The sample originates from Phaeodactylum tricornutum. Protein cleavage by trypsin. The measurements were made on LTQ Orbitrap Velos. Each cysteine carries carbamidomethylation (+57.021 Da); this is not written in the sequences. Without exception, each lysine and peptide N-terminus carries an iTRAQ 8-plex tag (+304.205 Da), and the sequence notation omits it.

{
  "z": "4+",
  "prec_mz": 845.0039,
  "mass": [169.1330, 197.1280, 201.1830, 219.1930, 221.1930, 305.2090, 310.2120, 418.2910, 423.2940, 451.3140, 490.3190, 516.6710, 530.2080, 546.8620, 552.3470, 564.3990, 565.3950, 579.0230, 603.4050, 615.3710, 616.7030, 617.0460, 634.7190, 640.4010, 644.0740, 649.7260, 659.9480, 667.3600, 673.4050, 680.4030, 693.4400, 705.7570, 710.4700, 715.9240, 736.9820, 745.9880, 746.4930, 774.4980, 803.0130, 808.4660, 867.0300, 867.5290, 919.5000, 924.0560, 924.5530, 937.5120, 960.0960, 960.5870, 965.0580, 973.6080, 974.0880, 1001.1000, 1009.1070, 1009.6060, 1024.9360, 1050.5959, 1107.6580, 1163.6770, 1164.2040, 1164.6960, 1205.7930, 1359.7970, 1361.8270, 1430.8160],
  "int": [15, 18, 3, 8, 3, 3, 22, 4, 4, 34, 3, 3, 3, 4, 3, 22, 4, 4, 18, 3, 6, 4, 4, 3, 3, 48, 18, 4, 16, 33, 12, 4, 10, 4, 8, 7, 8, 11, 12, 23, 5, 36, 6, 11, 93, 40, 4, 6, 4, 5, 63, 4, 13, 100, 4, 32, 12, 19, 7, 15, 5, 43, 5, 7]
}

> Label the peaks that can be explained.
{"451.3140": "y1+", "564.3990": "y2+", "693.4400": "y3+", "808.4660": "y4+", "937.5120": "y5+", "1050.5959": "y6+", "1163.6770": "y7+", "1359.7970": "y9+", "680.4030": "y9++", "1430.8160": "y10+", "715.9240": "y10++", "418.2910": "b1+", "490.3190": "b3++", "546.8620": "b4++", "1205.7930": "b5+", "603.4050": "b5++", "659.9480": "b6++", "710.4700": "b7++", "745.9880": "b8++", "774.4980": "b9++", "803.0130": "b10++", "867.5290": "b11++", "924.5530": "b12++", "974.0880": "b13++", "1009.6060": "b14++", "1107.6580": "b16++", "1164.2040": "b17++", "919.5000": "y5-H2O+", "736.9820": "b8-H2O++", "1001.1000": "b14-NH3++", "169.1330": "PV-CO internal", "197.1280": "PV internal", "310.2120": "PVL internal", "423.2940": "PVLI internal", "667.3600": "PVLIED internal", "305.2090": "whole tag", "746.4930": "b8++ isotope", "1164.6960": "b17++ isotope"}

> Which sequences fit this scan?
IKELIITAGGENVAPVLIEDELK (0.99)

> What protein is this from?
Long-chain acyl-CoA synthetase 4 (U5TS58), residues 512 to 534.